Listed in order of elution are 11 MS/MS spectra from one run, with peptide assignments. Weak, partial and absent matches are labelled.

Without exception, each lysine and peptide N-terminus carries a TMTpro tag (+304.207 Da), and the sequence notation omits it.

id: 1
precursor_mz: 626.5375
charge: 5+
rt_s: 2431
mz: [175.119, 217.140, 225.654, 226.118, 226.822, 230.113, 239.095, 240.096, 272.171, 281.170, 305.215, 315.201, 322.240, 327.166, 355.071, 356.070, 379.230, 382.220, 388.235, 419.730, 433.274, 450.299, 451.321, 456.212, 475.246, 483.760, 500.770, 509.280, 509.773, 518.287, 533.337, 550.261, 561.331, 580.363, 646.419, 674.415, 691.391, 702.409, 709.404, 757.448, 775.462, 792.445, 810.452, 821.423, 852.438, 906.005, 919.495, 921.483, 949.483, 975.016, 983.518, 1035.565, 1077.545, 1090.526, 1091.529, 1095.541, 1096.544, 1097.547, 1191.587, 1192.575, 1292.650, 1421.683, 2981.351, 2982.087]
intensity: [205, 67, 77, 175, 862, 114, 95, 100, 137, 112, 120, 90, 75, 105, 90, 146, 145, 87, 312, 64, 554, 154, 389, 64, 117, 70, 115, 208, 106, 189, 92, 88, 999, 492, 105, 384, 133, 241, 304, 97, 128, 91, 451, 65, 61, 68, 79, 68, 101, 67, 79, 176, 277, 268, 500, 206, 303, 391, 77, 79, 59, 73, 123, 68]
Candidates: {"QQITQNPQRPVNEQQPQTEEK": 0.99}
Modifications: only the fixed ones
Molecular formula: C120[13C]14H220N36[15N]4O45
Calculated monoisotopic mass: 3127.6507 Da
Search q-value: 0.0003
Species: Bdellovibrio bacteriovorus
Ion assignments: b2 = 561.331; b1 = 433.274; y2 = 580.363; y4 = 810.452; y1 = 451.321; b3 = 674.415; y3 = 709.404; y6-H2O++ = 509.280; y6++ = 518.287; y6 = 1035.565; internal-PQ = 226.118; y3-H2O = 691.391; b4 = 775.462; whole tag = 305.215; internal-TQ = 230.113; y6-NH3++ = 509.773; internal-PQT = 327.166; a3 = 646.419; b4-H2O = 757.448; a2 = 533.337; y4-H2O = 792.445; internal-PQR = 382.220; b14++ = 983.518; b13++ = 919.495; y5-NH3 = 921.483; b14-NH3++ = 975.016; internal-PQTE = 456.212

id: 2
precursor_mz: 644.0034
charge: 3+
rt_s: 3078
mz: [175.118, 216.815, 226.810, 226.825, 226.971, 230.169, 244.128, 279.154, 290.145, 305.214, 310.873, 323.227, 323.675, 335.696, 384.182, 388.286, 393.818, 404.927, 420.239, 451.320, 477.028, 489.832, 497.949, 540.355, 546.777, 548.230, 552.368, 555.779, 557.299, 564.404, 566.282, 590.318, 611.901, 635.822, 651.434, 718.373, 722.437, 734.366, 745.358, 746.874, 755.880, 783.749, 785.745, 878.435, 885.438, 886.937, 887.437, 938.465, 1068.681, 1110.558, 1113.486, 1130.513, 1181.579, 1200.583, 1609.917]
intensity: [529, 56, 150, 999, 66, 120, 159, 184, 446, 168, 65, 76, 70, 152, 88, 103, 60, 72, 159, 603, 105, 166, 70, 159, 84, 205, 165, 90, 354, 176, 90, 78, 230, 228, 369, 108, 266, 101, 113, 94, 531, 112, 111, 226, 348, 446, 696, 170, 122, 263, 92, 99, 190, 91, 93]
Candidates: {"DHILNTIRDEEDR": 0.98}
Modifications: only the fixed ones
Molecular formula: C74[13C]7H133N23[15N]2O29
Calculated monoisotopic mass: 1928.9877 Da
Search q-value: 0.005
Species: Bdellovibrio bacteriovorus
Ion assignments: y12++ = 755.880; y1 = 175.118; y2 = 290.145; b2 = 557.299; b12++ = 878.435; y4 = 548.230; b2++ = 279.154; whole tag = 305.214; b1 = 420.239; b3++ = 335.696; y9-NH3 = 1130.513; y12-H2O++ = 746.874

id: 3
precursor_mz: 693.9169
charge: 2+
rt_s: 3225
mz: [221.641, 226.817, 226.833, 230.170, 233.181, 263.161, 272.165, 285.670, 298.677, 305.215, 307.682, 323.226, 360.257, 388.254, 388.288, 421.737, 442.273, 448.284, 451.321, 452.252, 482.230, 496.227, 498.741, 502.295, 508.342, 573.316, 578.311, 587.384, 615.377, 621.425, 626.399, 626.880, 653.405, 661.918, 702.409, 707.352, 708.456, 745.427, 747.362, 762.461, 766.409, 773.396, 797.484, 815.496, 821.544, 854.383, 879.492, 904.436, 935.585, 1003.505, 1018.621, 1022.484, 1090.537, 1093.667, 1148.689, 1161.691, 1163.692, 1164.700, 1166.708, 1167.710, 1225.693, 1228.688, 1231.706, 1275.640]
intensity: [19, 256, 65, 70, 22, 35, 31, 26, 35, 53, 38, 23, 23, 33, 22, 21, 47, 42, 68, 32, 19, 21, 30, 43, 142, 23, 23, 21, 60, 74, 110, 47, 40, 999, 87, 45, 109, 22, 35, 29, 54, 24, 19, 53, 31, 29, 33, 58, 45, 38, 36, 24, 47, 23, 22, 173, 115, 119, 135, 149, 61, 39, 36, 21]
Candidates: {"M[Oxidation]NLSIGK": 0.90}
Modifications: oxidation on M1
Molecular formula: C48[13C]14H109N11[15N]4O17S
Calculated monoisotopic mass: 1385.8198 Da
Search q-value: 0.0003
Species: Bdellovibrio bacteriovorus
Ion assignments: precursor-CH4SO++ = 661.918; y2 = 508.342; y4 = 708.456; b4-CH4SO = 702.409; y3 = 621.425; y1 = 451.321; b3-CH4SO = 615.377; b4 = 766.409; whole tag = 305.215; b5-CH4SO = 815.496; y6 = 935.585; b2-CH4SO = 502.295; b5 = 879.492; b1 = 452.252; y5 = 821.544
Probably co-isolated: TGDEM[Oxidation]HSVMEAGPMLR [z=3] - y5 = 573.316; b3 = 578.311; b4 = 707.352; y7 = 773.396; b5 = 854.383; y8 = 904.436; y9 = 1003.505; y10 = 1090.537

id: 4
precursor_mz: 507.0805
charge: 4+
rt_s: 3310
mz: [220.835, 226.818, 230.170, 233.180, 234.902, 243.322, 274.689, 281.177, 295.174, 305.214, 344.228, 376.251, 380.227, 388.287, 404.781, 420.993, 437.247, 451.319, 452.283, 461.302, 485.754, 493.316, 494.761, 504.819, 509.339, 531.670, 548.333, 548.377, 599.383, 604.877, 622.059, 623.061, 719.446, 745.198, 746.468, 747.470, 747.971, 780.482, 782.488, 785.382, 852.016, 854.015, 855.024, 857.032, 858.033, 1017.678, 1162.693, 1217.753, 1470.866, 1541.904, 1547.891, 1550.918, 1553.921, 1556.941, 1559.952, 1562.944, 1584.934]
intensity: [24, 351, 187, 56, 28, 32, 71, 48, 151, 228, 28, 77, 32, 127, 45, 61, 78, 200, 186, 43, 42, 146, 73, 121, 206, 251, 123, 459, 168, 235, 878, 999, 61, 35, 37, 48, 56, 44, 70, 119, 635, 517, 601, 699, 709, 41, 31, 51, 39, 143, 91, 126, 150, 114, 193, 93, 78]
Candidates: {"AKAESLLRPK": 0.99}
Modifications: only the fixed ones
Molecular formula: C73[13C]21H164N18[15N]6O23
Calculated monoisotopic mass: 2024.2928 Da
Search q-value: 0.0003
Species: Bdellovibrio bacteriovorus
Ion assignments: y2 = 548.377; b6++ = 604.877; whole tag = 305.214; y6++ = 509.339; y1 = 451.319; b8+++ = 493.316; b5++ = 548.333; b4++ = 504.819; b1 = 376.251; y2++ = 274.689; y8 = 1217.753; b2++ = 404.781; y6 = 1017.678; y3-NH3++ = 344.228

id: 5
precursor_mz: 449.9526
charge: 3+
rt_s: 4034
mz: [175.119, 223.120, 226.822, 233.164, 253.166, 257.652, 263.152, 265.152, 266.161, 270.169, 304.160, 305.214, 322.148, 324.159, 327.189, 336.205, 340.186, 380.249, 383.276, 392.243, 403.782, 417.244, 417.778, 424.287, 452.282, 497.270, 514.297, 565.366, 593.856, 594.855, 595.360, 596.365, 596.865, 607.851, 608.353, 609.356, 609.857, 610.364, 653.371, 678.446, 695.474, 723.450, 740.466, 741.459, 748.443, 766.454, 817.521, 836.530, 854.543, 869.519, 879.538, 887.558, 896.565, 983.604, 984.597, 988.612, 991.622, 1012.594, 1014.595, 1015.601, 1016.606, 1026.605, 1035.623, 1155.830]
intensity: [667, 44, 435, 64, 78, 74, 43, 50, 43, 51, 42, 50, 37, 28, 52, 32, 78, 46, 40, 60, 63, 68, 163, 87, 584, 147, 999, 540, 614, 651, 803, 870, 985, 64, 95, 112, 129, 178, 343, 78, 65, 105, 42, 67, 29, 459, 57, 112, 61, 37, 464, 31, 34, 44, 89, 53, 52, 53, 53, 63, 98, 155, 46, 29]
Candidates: {"FIIRPLER": 0.99}
Modifications: only the fixed ones
Molecular formula: C57[13C]7H107N15[15N]2O14
Calculated monoisotopic mass: 1346.8359 Da
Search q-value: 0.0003
Species: Bdellovibrio bacteriovorus
Ion assignments: y4 = 514.297; y1 = 175.119; b1 = 452.282; b2 = 565.366; y7-NH3 = 879.538; y6-NH3 = 766.454; y5-NH3 = 653.371; b4++ = 417.778; y4-NH3 = 497.270; a1 = 424.287; b3 = 678.446; internal-PLE = 340.186; y4++ = 257.652; y3 = 417.244; y6++ = 392.243; b4-NH3 = 817.521; y5-NH3++ = 327.189; whole tag = 305.214; y2 = 304.160; internal-IIR = 383.276; y7 = 896.565

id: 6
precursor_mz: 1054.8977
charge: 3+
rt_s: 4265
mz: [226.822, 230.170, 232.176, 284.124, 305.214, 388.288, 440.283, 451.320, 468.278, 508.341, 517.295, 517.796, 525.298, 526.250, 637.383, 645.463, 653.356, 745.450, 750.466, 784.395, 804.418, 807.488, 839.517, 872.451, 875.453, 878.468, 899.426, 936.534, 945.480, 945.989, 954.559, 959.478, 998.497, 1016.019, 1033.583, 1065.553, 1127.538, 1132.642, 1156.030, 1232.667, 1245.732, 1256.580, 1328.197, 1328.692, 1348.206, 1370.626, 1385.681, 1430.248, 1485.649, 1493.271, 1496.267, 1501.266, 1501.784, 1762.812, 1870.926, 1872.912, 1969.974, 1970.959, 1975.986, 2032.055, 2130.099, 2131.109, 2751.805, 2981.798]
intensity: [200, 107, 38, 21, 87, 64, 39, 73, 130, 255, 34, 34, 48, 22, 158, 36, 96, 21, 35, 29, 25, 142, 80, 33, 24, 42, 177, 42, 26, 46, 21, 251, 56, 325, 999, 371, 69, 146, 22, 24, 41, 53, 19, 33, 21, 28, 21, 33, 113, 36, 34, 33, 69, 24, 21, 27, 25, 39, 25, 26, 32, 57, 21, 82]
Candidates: {"YGQMDVEENDKLVPEGIEGK": 0.99}
Modifications: only the fixed ones
Molecular formula: C120[13C]21H227N27[15N]6O45S
Calculated monoisotopic mass: 3161.6736 Da
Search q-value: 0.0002
Species: Bdellovibrio bacteriovorus
Ion assignments: y7 = 1033.583; b13++ = 1065.553; b12++ = 1016.019; y2 = 508.341; b11++ = 959.478; b5 = 899.426; y3 = 637.383; y8 = 1132.642; y5 = 807.488; b1 = 468.278; b10 = 1485.649; b3 = 653.356; whole tag = 305.214; y10++ = 839.517; y1 = 451.320; b7 = 1127.538; b13 iso1 = 2131.109; b6 = 998.497; b8 = 1256.580; b2 = 525.298; y6 = 936.534; y9 = 1245.732; a1 = 440.283; internal-KLV = 645.463; y4 = 750.466; y7++ iso1 = 517.796; y7++ = 517.295; b13 = 2130.099; b4 = 784.395; b9 = 1370.626; internal-PEGIE = 526.250; y19++ = 1348.206; internal-PEG = 284.124

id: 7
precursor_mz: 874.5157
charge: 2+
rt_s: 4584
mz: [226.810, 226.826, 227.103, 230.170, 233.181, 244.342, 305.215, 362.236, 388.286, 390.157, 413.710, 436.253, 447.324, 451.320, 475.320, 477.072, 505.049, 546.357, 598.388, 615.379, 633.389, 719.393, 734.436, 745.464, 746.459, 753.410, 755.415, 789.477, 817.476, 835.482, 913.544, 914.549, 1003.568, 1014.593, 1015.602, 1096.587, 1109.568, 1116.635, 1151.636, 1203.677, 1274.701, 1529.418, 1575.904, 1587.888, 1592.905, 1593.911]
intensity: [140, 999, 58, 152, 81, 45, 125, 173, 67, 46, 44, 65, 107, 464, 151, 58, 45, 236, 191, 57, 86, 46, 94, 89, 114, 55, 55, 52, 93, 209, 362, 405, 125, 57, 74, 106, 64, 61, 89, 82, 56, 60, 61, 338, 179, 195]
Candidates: {"GIASTTPAFFK": 0.99}
Modifications: only the fixed ones
Molecular formula: C70[13C]14H132N14[15N]4O21
Calculated monoisotopic mass: 1747.0166 Da
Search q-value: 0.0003
Species: Bdellovibrio bacteriovorus
Ion assignments: y1 = 451.320; y5 iso1 = 914.549; y5 = 913.544; b3 = 546.357; b6 = 835.482; y2 = 598.388; b1 = 362.236; b2 = 475.320; b8 = 1003.568; whole tag = 305.215; a2 = 447.324; b5 = 734.436; b6-H2O = 817.476; b4 = 633.389; y6 = 1014.593; b4-H2O = 615.379

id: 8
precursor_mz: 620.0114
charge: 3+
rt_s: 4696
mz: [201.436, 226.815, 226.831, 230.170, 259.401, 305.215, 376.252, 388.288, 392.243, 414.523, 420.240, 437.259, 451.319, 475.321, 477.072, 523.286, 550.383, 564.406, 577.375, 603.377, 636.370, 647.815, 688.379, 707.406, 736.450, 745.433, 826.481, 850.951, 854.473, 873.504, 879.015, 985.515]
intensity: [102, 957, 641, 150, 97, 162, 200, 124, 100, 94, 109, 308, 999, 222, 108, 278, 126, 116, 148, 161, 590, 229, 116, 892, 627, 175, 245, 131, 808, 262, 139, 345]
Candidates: {"SMLAFMHDGIK": 0.99}
Modifications: only the fixed ones
Molecular formula: C71[13C]14H138N16[15N]4O21S2
Calculated monoisotopic mass: 1857.0138 Da
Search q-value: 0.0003
Species: Bdellovibrio bacteriovorus
Ion assignments: y1 = 451.319; b4 = 707.406; b5 = 854.473; y4 = 736.450; b3 = 636.370; b6 = 985.515; y5++ = 437.259; b2 = 523.286; y5 = 873.504; a5 = 826.481; b9++ = 647.815; whole tag = 305.215; y2 = 564.406; b1 = 392.243

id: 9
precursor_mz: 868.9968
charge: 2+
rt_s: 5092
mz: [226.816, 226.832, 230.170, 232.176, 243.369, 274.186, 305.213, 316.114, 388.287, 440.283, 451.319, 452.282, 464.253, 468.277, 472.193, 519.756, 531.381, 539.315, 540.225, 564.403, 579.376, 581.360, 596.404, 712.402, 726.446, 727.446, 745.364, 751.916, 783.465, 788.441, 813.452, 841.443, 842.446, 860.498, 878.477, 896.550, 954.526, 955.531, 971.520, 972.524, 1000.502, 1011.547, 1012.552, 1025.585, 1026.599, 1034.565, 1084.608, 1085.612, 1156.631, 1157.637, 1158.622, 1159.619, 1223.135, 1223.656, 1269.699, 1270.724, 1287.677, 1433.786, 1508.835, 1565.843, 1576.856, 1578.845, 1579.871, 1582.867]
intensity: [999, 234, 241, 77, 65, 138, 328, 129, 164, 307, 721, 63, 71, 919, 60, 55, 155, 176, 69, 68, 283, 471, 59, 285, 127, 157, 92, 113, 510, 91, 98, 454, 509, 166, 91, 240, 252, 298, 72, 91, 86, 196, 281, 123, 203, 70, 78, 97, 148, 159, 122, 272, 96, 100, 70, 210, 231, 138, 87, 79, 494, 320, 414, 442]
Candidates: {"YLMELGFQK": 0.99}
Modifications: only the fixed ones
Molecular formula: C69[13C]14H131N13[15N]4O20S
Calculated monoisotopic mass: 1735.9828 Da
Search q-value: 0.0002
Species: Bdellovibrio bacteriovorus
Ion assignments: b1 = 468.277; y1 = 451.319; y4 = 783.465; b2 = 581.360; b4 = 841.443; whole tag = 305.213; a1 = 440.283; b5 iso1 = 955.531; b3 = 712.402; y2 = 579.376; b5 = 954.526; y5 = 896.550; b6 = 1011.547; y7 iso1 = 1157.637; y7 = 1156.631; y3 = 726.446; y6 = 1025.585; b7 = 1158.622; a4 = 813.452

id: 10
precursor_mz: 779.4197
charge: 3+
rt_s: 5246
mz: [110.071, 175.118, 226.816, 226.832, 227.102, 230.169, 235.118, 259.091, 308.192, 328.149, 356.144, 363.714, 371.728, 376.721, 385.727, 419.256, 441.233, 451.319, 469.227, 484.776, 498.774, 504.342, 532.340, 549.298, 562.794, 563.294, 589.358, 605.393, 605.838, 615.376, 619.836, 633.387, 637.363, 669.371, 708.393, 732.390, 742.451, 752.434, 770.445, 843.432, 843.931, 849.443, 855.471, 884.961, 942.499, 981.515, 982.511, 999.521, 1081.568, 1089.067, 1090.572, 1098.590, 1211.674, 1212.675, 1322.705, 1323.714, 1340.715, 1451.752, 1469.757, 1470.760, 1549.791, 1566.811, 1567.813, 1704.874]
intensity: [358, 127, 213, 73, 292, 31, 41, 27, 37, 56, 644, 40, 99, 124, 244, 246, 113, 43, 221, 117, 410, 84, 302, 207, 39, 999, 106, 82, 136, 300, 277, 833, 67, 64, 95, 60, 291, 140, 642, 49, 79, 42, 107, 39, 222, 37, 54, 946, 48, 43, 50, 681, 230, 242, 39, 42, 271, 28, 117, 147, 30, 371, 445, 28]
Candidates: {"NLTHPEEIVGSFASYLVR": 0.99}
Modifications: only the fixed ones
Molecular formula: C100[13C]7H167N25[15N]2O31
Calculated monoisotopic mass: 2335.2497 Da
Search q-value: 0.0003
Species: Bdellovibrio bacteriovorus
Ion assignments: b7++ = 563.294; y9 = 999.521; b3 = 633.387; y10 = 1098.590; internal-PEE = 356.144; b4 = 770.445; y14 iso1 = 1567.813; b6++ = 498.774; y14 = 1566.811; imm H = 110.071; b2 = 532.340; b3-H2O = 615.376; internal-PE = 227.102; a4 = 742.451; b8++ = 619.836; y12 = 1340.715; b1 = 419.256; b4++ = 385.727; y11 iso1 = 1212.675; y11 = 1211.674; y8 = 942.499; internal-PEEI = 469.227; y13 iso1 = 1470.760; b4-H2O = 752.434; y1 = 175.118; b4-H2O++ = 376.721; y13 = 1469.757; y7 = 855.471; a2 = 504.342; a3 = 605.393; y15-NH3++ = 843.931; y5 = 637.363; b9++ = 669.371; b11-H2O++ = 732.390; y15-H2O++ = 843.432; b17++ = 1081.568; y12-H2O iso1 = 1323.714; internal-HP = 235.118; b14-H2O++ = 884.961; y12-H2O = 1322.705; y9-H2O = 981.515; y14-NH3 = 1549.791; y13-H2O = 1451.752; internal-EE = 259.091

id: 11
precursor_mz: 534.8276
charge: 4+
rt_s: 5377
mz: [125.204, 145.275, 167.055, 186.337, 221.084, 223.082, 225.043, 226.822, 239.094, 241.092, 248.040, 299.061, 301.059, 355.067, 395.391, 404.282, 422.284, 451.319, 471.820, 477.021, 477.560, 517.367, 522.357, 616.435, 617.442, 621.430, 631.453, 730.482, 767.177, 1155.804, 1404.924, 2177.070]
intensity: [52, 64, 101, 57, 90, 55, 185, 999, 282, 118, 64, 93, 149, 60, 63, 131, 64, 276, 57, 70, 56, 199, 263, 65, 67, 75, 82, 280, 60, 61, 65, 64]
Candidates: {"VLVNLVDNSVSAVAK": 0.60, "VIVNLVDNSVSAVAK": 0.35}
Mass alone cannot separate the I and L versions.
Ion assignments under the best match: b4 = 730.482; y1 = 451.319; y2 = 522.357; b2 = 517.367; b1 = 404.282; y3 = 621.430; b3 = 616.435

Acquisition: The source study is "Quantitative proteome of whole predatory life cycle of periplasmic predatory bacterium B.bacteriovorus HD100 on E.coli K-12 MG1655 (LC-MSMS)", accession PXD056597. In terms of species, the sample is from Bdellovibrio bacteriovorus HD100. Sample conditions: strain: HD100 and K-12 MG1655; material: cell pellet; genotype: wild type; medium: Ca/HEPES buffer. Cleavage enzyme: trypsin. The mass spectrometer used for acquisition was Orbitrap Fusion Lumos.